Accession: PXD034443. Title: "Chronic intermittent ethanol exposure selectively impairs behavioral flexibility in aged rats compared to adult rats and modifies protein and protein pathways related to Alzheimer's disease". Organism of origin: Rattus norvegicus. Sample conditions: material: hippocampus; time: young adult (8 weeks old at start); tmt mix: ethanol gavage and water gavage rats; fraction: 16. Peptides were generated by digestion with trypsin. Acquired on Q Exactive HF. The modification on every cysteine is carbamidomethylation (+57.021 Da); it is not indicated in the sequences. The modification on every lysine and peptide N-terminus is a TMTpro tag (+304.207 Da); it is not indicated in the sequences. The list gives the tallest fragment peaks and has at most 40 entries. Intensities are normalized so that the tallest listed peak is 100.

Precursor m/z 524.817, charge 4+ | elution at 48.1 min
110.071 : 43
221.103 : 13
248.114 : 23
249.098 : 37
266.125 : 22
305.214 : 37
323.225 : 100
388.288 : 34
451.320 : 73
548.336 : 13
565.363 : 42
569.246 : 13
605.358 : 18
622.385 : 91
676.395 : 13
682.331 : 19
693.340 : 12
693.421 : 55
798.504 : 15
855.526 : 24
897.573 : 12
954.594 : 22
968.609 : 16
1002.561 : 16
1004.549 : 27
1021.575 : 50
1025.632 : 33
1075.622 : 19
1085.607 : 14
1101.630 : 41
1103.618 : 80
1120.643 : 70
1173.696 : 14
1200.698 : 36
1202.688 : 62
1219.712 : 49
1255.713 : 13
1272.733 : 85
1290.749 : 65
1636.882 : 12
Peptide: QHGPPSIVVAIAGNK
Est. probability: 0.99
Could also be: n/a
Modified residues: only the fixed ones
Theoretical neutral mass: 2095.2399 Da
Share of listed intensity explained: 61%
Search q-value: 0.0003
Precursor neutral mass: 2095.239 Da
Order not fixed by the main ion series: Q1-I7
Interpreted peaks:
- imm H, 110.07
- tag ion, 305.21
- y1+, 451.32
- y2-NH3+, 548.34
- y2+, 565.36
- y3-NH3+, 605.36
- y3+, 622.39
- y4-NH3+, 676.40
- y4+, 693.42
- b7-NH3+, 1004.55
- b7+, 1021.58
- b8-NH3+, 1103.62
- b8+, 1120.64
- b9-NH3+, 1202.69
- b9+, 1219.71
- b10-H2O+, 1272.73
- b10+, 1290.75